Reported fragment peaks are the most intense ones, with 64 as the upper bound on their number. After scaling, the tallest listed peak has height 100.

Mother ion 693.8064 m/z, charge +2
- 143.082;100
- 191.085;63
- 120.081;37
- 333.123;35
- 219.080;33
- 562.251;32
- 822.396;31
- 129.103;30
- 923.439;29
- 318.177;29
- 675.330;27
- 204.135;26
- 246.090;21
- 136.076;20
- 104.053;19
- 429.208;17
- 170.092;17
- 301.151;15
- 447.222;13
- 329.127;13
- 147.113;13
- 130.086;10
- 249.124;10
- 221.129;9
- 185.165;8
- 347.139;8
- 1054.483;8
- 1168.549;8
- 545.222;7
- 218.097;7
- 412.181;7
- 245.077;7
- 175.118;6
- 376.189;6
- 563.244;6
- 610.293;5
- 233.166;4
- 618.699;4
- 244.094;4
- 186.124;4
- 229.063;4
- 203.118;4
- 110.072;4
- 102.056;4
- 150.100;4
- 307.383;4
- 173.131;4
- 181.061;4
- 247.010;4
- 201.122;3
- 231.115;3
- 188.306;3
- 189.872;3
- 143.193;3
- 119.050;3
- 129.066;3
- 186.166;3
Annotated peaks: 191.09: a_2+, 120.08: Imm-F, 333.12: b_3+, 219.08: b_2+, 562.25: y_5+, 822.40: y_7+, 129.10: y_1-H2O+, 923.44: y_8+, 318.18: y_3+, 675.33: y_6+, 204.14: y_2+, 246.09: internal MN, 104.05: Imm-M, 429.21: y_4-H2O+, 301.15: y_3-NH3+, 447.22: y_4+, 329.13: internal NMT-H2O, 147.11: y_1+, 130.09: y_1-NH3+, 249.12: internal TF, 221.13: internal TF-CO, 347.14: internal NMT, 1054.48: y_9+, 1168.55: y_10+, 545.22: y_5-NH3+, 218.10: internal MN-CO, 245.08: internal DE, 376.19: internal FLD, 244.09: internal EN, 186.12: y_2-H2O+, 102.06: Imm-E, 231.12: internal TF-H2O
Hits: {"SMNMTFLDENGK": "near certain, 99%"}
Mods: none | Calculated monoisotopic mass: 1385.5955 Da

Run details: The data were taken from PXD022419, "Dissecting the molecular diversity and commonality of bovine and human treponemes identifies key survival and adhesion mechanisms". Recorded for this sample: material: cell pellet. Protein digestion was performed with trypsin. Spectra from Q Exactive.